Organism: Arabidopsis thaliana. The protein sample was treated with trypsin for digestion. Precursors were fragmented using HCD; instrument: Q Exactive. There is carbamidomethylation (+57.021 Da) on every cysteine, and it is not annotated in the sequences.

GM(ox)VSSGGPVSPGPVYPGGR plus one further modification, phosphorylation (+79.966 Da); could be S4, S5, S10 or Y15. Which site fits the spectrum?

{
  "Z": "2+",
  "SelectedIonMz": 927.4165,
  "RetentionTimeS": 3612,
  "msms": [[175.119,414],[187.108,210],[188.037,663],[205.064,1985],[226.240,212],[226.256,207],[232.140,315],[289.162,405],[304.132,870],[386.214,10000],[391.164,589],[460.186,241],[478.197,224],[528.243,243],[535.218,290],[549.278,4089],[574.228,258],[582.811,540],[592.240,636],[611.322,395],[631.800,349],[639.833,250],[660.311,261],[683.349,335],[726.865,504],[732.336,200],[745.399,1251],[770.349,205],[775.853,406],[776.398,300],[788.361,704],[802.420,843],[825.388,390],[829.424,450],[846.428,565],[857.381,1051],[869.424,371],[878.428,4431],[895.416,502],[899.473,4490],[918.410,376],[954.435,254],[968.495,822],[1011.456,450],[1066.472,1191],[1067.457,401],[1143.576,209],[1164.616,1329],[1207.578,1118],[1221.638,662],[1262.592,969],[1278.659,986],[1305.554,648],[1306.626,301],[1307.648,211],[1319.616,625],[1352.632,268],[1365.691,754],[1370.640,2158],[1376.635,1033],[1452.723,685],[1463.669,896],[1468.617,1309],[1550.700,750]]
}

S10 accounts for y10 at 1066.472, y12 at 1262.592 and y14 at 1376.635, which S5 cannot do. Localization to S10 is in line with y5 at 549.278, y7 at 745.399 and y9 at 899.473; localization to Y15 is not. Ion evidence (y10 at 1066.472, y12 at 1262.592 and y14 at 1376.635) fits S10, not S4. The answer is S10, corresponding to GM(ox)VSSGGPVS(ph)PGPVYPGGR.

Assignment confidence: 0.99
What each peak is: y1 at 175.12 | int(VS) at 187.11 | b2 at 205.06 | y2 at 232.14 | y3 at 289.16 | b3 at 304.13 | y4 at 386.21 | b4 at 391.16 | b5-H2O at 460.19 | b5 at 478.20 | b7-CH4SO at 528.24 | b6 at 535.22 | y5 at 549.28 | b7-H2O at 574.23 | y12-H3PO4++ at 582.81 | b7 at 592.24 | y13-H3PO4++ at 611.32 | y12++ at 631.80 | y14-H3PO4++ at 639.83 | y13++ at 660.31 | y15-H3PO4++ at 683.35 | y16-H3PO4++ at 726.87 | y15++ at 732.34 | y7 at 745.40 | b9-H2O at 770.35 | y16++ at 775.85 | y17-H3PO4++ at 776.40 | b9 at 788.36 | y8 at 802.42 | y17++ at 825.39 | b10-H3PO4 at 857.38 | precursor-H3PO4++ at 878.43 | precursor-CH4SO++ at 895.42 | y9 at 899.47 | precursor-H2O++ at 918.41 | b11-H3PO4 at 954.44 | y10-H3PO4 at 968.50 | b12-H3PO4 at 1011.46 | y10 at 1066.47 | y12-H3PO4 at 1164.62 | b14-H3PO4 at 1207.58 | y13-H3PO4 at 1221.64 | y12 at 1262.59 | y14-H3PO4 at 1278.66 | b14 at 1305.55 | y13 at 1319.62 | y15-H3PO4 at 1365.69 | b15-H3PO4 at 1370.64 | y14 at 1376.64 | y16-H3PO4 at 1452.72 | y15 at 1463.67 | b15 at 1468.62 | y16 at 1550.70